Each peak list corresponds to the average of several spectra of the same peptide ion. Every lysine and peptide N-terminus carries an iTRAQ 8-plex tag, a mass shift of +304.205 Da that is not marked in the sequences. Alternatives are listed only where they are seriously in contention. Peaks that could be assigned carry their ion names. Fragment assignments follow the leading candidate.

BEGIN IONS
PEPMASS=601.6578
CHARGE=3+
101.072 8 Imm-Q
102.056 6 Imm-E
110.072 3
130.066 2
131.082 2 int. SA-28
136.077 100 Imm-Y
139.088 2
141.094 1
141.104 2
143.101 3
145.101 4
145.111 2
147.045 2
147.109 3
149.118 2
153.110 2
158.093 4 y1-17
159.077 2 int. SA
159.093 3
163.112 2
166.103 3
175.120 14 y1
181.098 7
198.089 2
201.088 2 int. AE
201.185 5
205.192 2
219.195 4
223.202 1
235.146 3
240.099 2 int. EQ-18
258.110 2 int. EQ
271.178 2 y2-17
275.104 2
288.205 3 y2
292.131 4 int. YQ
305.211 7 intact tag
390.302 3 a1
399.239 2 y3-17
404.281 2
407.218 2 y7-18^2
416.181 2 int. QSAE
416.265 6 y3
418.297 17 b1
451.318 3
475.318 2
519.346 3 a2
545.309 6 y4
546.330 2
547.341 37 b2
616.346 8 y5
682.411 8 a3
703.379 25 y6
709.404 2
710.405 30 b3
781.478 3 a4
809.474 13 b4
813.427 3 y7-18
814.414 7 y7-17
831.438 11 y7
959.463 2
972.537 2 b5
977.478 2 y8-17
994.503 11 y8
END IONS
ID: IEYVYQSAEQLR (confidence 99%)
Mods: only the fixed ones; Bond coverage: 11 of 11; Protein: Glucose-1-phosphatase (agp, P19926); Protein positions: 359-370; Protein's organism: Escherichia coli

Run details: The origin of the sample is Escherichia coli. Fragmentation was done with HCD.